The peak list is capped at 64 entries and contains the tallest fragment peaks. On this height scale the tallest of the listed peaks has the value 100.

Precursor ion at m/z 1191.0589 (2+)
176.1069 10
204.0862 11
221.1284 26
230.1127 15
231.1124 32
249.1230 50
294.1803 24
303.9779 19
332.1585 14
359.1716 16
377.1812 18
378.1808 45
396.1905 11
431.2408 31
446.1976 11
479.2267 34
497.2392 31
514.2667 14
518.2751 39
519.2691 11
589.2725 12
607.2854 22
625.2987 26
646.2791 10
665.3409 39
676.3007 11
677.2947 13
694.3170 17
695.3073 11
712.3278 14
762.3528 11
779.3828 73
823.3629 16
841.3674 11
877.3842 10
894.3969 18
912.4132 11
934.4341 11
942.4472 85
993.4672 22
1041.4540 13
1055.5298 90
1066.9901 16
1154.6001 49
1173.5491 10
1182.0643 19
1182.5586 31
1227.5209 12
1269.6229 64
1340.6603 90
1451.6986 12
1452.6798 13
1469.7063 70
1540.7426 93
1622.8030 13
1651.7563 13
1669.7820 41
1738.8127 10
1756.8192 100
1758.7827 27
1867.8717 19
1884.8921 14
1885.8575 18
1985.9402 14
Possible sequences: {"FTFTQSEAEADVLYNFSHFK": "99%"}
Modifications: none
Molecular formula: C111H153N25O34
Explained intensity: 86%
Cleavages seen: 17 of 19
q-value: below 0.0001
Organism: Bos taurus
Observed mass: 2380.103 Da
Order taken from the database: F1-T2, F19-K20
Explained peaks:
| m/z | ion |
|---|---|
| 221.1284 | a2 |
| 230.1127 | internal-TQ |
| 231.1124 | b2-H2O |
| 249.1230 | b2 |
| 294.1803 | y2 |
| 359.1716 | internal-FTQ-H2O |
| 377.1812 | internal-FTQ |
| 378.1808 | b3-H2O |
| 396.1905 | b3 |
| 431.2408 | y3 |
| 479.2267 | b4-H2O |
| 497.2392 | b4 |
| 518.2751 | y4 |
| 607.2854 | b5-H2O |
| 625.2987 | b5 |
| 665.3409 | y5 |
| 694.3170 | b6-H2O |
| 695.3073 | b6-NH3 |
| 712.3278 | b6 |
| 762.3528 | y6-NH3 |
| 779.3828 | y6 |
| 823.3629 | b7-H2O |
| 841.3674 | b7 |
| 894.3969 | b8-H2O |
| 912.4132 | b8 |
| 934.4341 | y16-NH3 2+ |
| 942.4472 | y7 |
| 993.4672 | y17 2+ |
| 1041.4540 | b9 |
| 1055.5298 | y8 |
| 1066.9901 | y18 2+ |
| 1154.6001 | y9 |
| 1182.0643 | parent-H2O 2+ |
| 1182.5586 | parent-H2O 2+ isotope |
| 1227.5209 | b11 |
| 1269.6229 | y10 |
| 1340.6603 | y11 |
| 1451.6986 | y12-H2O |
| 1452.6798 | y12-NH3 |
| 1469.7063 | y12 |
| 1540.7426 | y13 |
| 1669.7820 | y14 |
| 1738.8127 | y15-H2O |
| 1756.8192 | y15 |
| 1884.8921 | y16 |
| 1985.9402 | y17 |

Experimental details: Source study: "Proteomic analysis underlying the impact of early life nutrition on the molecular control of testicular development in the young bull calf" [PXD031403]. The sample originates from Bos taurus. Experimental condition: material: testes parenchyma. For digestion, trypsin was used. The peptide ions were fragmented by HCD; the mass spectrometer was Q Exactive.